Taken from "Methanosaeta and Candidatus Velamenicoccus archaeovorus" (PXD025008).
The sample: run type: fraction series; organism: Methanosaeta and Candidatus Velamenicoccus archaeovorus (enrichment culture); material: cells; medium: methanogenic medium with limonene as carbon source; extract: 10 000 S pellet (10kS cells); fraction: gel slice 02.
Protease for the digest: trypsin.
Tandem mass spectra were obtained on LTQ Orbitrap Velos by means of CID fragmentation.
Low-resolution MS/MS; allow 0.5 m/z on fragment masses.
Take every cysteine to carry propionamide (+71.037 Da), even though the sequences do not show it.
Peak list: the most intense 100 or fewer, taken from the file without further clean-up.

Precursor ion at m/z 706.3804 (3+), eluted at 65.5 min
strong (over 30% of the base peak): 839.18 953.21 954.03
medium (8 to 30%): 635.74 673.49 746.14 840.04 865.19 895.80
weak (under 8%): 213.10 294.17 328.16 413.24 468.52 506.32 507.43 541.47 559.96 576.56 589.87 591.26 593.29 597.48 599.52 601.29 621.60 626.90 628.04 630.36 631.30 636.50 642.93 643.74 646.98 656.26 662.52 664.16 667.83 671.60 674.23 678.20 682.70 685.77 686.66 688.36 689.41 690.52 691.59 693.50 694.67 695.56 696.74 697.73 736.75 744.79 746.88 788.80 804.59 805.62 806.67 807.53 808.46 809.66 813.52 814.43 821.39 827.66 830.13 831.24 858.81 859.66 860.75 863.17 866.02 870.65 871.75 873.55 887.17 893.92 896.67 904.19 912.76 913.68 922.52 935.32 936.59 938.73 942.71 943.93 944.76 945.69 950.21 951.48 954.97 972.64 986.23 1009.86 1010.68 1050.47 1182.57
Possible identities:
1) VIDIWTHTTDKVSDLVFK (99%)
Modified residues: none
Formula: C98H153N23O29
Calculated monoisotopic mass: 2116.1205 Da
Precursor mass error: -0.5 ppm
Bonds covered: 8 of 17
Order taken from the database: T6-H7, T8-D14, L15-V16, F17-K18
Peak annotations:
| m/z | ion |
|---|---|
| 294.17 | y2 |
| 506.32 | y4 |
| 626.90 | y11++ |
| 746.14 | y13++ |
| 839.18 | y14++ |
| 895.80 | y15++ |
| 953.21 | y16++ |
| 635.74 | y16+++ |
| 673.49 | y17+++ |
| 328.16 | b3 |
| 865.19 | b7 |
| 806.67 | b14++ |
| 507.43 | y4 M+1 |
| 866.02 | b7 M+1 |